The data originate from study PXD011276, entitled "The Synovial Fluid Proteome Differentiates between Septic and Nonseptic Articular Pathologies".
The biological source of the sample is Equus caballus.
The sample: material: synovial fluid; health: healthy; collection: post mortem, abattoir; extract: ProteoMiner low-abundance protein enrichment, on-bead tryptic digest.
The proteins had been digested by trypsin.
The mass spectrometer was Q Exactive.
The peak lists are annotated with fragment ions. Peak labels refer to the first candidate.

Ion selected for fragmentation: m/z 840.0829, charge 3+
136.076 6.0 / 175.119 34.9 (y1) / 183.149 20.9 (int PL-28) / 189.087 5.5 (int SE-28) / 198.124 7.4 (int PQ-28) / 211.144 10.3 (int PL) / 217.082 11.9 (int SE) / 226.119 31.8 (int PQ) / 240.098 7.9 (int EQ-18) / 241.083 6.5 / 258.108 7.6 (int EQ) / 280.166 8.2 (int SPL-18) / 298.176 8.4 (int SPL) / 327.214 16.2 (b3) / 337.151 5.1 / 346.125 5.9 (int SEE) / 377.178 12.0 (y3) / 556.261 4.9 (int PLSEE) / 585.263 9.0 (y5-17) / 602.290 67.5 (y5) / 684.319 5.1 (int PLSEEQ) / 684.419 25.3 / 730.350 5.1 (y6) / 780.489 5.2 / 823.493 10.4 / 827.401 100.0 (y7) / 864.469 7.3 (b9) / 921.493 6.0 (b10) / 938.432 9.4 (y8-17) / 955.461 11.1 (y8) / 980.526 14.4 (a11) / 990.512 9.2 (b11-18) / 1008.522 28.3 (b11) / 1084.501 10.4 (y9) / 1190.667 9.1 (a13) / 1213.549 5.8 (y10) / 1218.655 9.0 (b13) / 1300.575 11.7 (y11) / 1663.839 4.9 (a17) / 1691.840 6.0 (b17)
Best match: LGRPGPQSAGSPLSEEQPQPQSDR [0.99]
Chemical formula: C104H168N34O39; Error: +2.4 ppm; Bond coverage: 13 of 23; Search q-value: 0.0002; Species: Equus caballus; Order not fixed by the main ion series: L1-R3, P4-A9, P12-L13, P20-Q21, S22-D23